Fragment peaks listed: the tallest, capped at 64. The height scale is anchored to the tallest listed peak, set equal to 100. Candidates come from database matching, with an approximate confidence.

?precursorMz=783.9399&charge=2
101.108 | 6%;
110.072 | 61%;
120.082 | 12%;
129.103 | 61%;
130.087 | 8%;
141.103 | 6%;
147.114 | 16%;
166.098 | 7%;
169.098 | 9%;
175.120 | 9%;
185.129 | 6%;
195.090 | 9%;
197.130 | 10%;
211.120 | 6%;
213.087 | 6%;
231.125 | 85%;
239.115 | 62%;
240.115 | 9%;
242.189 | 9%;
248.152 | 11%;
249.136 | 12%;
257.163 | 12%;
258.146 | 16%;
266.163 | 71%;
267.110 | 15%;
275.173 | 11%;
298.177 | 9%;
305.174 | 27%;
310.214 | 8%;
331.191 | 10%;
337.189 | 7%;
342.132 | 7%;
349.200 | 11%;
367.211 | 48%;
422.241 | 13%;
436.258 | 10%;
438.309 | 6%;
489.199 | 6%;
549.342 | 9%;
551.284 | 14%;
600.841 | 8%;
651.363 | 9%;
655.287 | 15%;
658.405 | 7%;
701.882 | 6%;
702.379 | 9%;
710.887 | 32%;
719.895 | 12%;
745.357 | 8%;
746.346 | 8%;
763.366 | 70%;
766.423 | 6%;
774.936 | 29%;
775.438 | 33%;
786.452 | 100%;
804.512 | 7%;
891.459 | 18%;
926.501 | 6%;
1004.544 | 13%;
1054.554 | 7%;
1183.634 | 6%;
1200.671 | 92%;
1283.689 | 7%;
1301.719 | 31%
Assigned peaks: 147.114 is y1 +K | 275.173 is y2 +Q | 422.241 is y3 +F | 551.284 is y4 +E | 763.366 is y6 +PD | 891.459 is y7 +K | 1004.544 is y8 +L | 1200.671 is y10 +PV | 600.841 is y10++ | 1301.719 is y11 +T | 651.363 is y11++ | 719.895 is y12++ +H | 266.163 is b2 +KH | 367.211 is b3 +T | 804.512 is b7 | 710.887 is b12++ | 129.103 is y1-H2O | 130.087 is y1-NH3 | 257.163 is y2-H2O | 258.146 is y2-NH3 | 745.357 is y6-H2O | 746.346 is y6-NH3 | 1183.634 is y10-NH3 | 248.152 is b2-H2O | 249.136 is b2-NH3 | 349.200 is b3-H2O | 658.405 is b6-H2O | 701.882 is b12-H2O++ | 702.379 is b12-NH3++ | 101.108 is a1 | 774.936 is precursor-H2O++ | 197.130 is internal PV | 211.120 is internal HT-CO | 213.087 is internal PD | 239.115 is internal HT | 242.189 is internal LK | 298.177 is internal TPV | 310.214 is internal PVL | 342.132 is internal PDE | 438.309 is internal PVLK | 489.199 is internal PDEF | 110.072 is immonium H | 120.082 is immonium F | 775.438 is precursor-H2O++ M+1
Top candidate: KHTPVLKPDEFQK (confidence 0.99)
Mods: none
Elemental formula: C72H115N19O20
Mass error: +5.5 ppm
Intensity explained: 72%
Bonds covered: 10 of 12
Protein's organism: Candida albicans
Precursor neutral mass: 1565.865 Da

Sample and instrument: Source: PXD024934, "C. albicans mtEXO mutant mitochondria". Species sampled: Candida albicans. The sample: material: isolated mitochondria; extract: FASP trypsin digest. Peptides were generated by digestion with trypsin. Mass spectrometer LTQ Orbitrap Elite, fragmentation HCD.